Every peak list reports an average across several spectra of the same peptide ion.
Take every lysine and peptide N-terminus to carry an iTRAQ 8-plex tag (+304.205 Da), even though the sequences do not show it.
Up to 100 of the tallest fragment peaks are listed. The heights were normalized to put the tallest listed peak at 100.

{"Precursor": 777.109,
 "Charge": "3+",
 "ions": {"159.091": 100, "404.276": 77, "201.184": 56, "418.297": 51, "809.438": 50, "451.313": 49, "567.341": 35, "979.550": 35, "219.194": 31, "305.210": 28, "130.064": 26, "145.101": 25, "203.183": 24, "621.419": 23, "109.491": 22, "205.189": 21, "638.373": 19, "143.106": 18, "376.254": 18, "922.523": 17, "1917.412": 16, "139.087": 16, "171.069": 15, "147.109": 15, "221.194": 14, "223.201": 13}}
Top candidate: VYAGNLGWNLTSQGLK
P(correct): 99%
Mods: only the fixed ones | Formula: C92[13C]14H169N27[15N]2O29 | Explained intensity: 53% | Bonds covered: 8 of 15 | Protein match: RNA-binding protein CP33, chloroplastic (CP33, Q39061) | Location: 221-236 | Taxon: Arabidopsis thaliana
Marked peaks: {"imm. W": 159.091, "whole tag": 305.210, "b1": 404.276, "y1": 451.313, "b2": 567.341, "y3": 621.419, "b3": 638.373, "b5": 809.438, "b6": 922.523, "b7": 979.550}

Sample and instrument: Derived from Arabidopsis thaliana. Fragmentation | HCD.